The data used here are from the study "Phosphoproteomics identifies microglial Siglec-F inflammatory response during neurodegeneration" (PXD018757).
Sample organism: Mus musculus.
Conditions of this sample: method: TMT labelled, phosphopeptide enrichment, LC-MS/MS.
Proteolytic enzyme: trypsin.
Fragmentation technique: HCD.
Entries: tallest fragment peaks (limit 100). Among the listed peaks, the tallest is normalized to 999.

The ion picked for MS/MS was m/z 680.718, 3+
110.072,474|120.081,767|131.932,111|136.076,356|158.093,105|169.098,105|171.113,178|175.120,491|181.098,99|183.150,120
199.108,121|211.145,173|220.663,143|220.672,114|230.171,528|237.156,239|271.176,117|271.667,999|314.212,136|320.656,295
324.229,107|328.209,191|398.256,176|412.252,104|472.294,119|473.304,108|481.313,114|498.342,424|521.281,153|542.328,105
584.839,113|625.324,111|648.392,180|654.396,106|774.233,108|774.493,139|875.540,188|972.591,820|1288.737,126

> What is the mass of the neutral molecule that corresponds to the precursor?
A neutral mass of 2039.132 Da follows from (m/z − 1.00728) × 3.

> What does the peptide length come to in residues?
Residue count: 15.

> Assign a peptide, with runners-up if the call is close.
[+229.1629]-SRS[+79.9663]LPAFPTYLPLIR (0.99)

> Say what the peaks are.
immonium F = 120.081, immonium Y = 136.076, y1-NH3 = 158.093, PA internal = 169.098, PT-CO internal = 171.113, y1 = 175.120, PT-H2O internal = 181.098, LP-CO internal = 183.150, PT internal = 199.108, LP internal = 211.145, cleaved tag = 230.171, b2(2+) = 237.156, y2-NH3 = 271.176, b3-H3PO4(2+) = 271.667, b3(2+) = 320.656, LPL internal = 324.229, b4-H3PO4(2+) = 328.209, b6-H3PO4(2+) = 412.252, b2 = 473.304, y4-NH3 = 481.313, y4 = 498.342, b3-H3PO4 = 542.328, b9-H3PO4(2+) = 584.839, y6 = 774.493, y7 = 875.540, y8 = 972.591

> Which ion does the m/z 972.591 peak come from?
That peak, m/z 972.591, is y8: the last 8 residues (PTYLPLIR), charge 1+.

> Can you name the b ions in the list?
b2 and b3.